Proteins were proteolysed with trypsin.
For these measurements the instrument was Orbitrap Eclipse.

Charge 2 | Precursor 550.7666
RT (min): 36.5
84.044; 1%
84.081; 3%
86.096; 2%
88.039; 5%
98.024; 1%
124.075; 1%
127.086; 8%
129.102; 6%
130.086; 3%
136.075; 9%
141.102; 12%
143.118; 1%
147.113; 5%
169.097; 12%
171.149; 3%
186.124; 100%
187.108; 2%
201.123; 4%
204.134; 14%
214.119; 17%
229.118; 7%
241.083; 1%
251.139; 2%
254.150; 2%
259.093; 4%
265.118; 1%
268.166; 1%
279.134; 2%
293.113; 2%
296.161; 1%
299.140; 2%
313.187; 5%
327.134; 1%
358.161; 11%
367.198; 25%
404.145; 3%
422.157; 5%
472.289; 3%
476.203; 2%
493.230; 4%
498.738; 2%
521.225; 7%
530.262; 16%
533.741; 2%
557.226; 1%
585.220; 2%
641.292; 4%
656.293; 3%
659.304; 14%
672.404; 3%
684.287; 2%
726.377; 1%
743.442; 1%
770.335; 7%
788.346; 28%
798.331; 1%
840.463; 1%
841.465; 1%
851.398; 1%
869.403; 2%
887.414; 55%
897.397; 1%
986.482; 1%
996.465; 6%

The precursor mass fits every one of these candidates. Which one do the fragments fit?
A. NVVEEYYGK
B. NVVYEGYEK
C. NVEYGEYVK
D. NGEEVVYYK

Answer: A
Tally of matched b and y ions: 11 for A, 6 for B, 4 for C and 2 for D.

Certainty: almost certain
Fragment assignments:
- 186.124: a2
- 887.414: y7
- 788.346: y6
- 367.198: y3
- 214.119: b2
- 530.262: y4
- 659.304: y5
- 204.134: y2
- 358.161: internal VEE
- 136.075: Imm-Y
- 770.335: y6-H2O
- 229.118: internal VE
- 521.225: internal VEEY
- 129.102: y1-H2O
- 422.157: internal EEY
- 313.187: b3
- 147.113: y1
- 259.093: internal EE
- 201.123: internal VE-CO
- 641.292: y5-H2O
- 130.086: y1-NH3
- 84.081: Imm-K-NH3
- 404.145: internal EEY-H2O
- 187.108: y2-NH3
- 299.140: internal YY-CO
- 293.113: internal EY
- 869.403: y7-H2O
- 585.220: internal EEYY
- 327.134: internal YY
- 241.083: internal EE-H2O
- 265.118: internal EY-CO
- 84.044: Imm-E-H2O
- 986.482: y8
- 296.161: b3-NH3
- 897.397: b7